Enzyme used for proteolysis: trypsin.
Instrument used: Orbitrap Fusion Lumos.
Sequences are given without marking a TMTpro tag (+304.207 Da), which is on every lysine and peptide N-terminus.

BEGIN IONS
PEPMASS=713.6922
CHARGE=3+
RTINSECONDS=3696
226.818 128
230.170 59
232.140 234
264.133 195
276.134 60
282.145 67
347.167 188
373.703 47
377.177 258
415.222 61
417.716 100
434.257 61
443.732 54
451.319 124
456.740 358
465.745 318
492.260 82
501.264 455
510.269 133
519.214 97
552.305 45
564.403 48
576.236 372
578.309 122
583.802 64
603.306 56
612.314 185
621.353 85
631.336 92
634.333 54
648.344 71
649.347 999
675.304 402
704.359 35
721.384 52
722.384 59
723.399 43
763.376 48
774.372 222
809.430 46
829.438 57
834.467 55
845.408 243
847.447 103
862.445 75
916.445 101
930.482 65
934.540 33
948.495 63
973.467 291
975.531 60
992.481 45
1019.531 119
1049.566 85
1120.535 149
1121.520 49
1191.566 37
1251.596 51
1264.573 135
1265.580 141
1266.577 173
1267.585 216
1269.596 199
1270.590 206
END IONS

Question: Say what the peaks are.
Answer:
232.14	y2
347.17	y3
519.21	y5
576.24	y6
675.30	y7
774.37	y8
845.41	y9
916.45	y10
973.47	y11
1120.54	y12
1191.57	y13
578.31	b3
649.35	b4
847.45	b6
948.50	b7
1019.53	b8
631.34	b4-18
829.44	b6-18
930.48	b7-18
621.35	a4
276.13	internal AFG

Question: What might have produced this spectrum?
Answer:
1. GESAPTTAFGAAVVGGDN(deam)GR | confident